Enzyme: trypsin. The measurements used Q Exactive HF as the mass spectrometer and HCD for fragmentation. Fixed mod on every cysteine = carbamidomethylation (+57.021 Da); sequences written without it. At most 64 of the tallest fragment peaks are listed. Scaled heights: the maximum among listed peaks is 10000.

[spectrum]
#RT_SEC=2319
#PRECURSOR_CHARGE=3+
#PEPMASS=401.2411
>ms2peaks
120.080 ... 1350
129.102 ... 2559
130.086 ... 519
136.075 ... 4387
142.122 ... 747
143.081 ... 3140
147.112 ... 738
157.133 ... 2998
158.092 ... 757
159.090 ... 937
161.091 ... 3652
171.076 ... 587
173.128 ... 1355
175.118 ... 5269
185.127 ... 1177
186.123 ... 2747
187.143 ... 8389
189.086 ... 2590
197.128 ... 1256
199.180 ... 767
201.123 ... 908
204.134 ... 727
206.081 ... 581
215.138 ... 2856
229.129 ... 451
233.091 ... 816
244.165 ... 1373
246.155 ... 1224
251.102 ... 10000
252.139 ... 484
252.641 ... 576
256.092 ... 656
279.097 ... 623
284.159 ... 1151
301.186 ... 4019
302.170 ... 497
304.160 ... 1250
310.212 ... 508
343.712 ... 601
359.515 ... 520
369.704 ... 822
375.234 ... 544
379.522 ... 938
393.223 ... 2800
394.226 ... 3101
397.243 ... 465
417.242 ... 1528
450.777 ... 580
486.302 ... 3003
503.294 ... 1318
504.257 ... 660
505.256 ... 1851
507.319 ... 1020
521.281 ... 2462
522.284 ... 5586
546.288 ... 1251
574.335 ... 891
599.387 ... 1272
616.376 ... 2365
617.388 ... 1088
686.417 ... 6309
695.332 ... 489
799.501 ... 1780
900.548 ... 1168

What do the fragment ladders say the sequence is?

Precursor m/z 401.2411 at 3+ works out to 1200.701 Da neutral mass.

y-ion ladder, read starting at the C-terminus, from H2O plus a proton (19.018):
y1 147.112: +128.094 = K
y2 204.134: +57.022 = G
y3 301.186: +97.052 = P
y5 486.302: +185.116 = a gap (could be G + K, in either order)
y6 599.387: +113.085 = L/I
y7 686.417: +87.030 = S
y8 799.501: +113.084 = L/I
y9 900.548: +101.047 = T
Last y ion to whole peptide (MH+): 301.16 = an open gap

From a start of one proton (1.007), the b ions read from the N-terminal end:
b2 189.086: +188.079 = a gap (could be G + M, or S + T, in either order)
b3 302.170: +113.084 = L/I

Reading, N- to C-terminus: [188.079]LTLSL[185.116]PGK (unresolved stretches are given as masses). Read L as L or I.

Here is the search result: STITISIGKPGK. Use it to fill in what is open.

188.079 Da is ST, whose residues add up to 188.080.
185.116 Da is GK, whose residues add up to 185.116.
Calculated mass 1200.708 Da; observed 1200.701 Da.

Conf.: 99%
Peak labels: 129.102 -> y1-H2O | 130.086 -> y1-NH3 | 147.112 -> y1 | 161.091 -> a2 | 171.076 -> b2-H2O | 186.123 -> y2-H2O | 189.086 -> b2 | 204.134 -> y2 | 284.159 -> b3-H2O | 301.186 -> y3 | 302.170 -> b3 | 343.712 -> y7^2 | 450.777 -> y9^2 | 486.302 -> y5 | 507.319 -> y10^2 | 599.387 -> y6 | 686.417 -> y7 | 799.501 -> y8 | 900.548 -> y9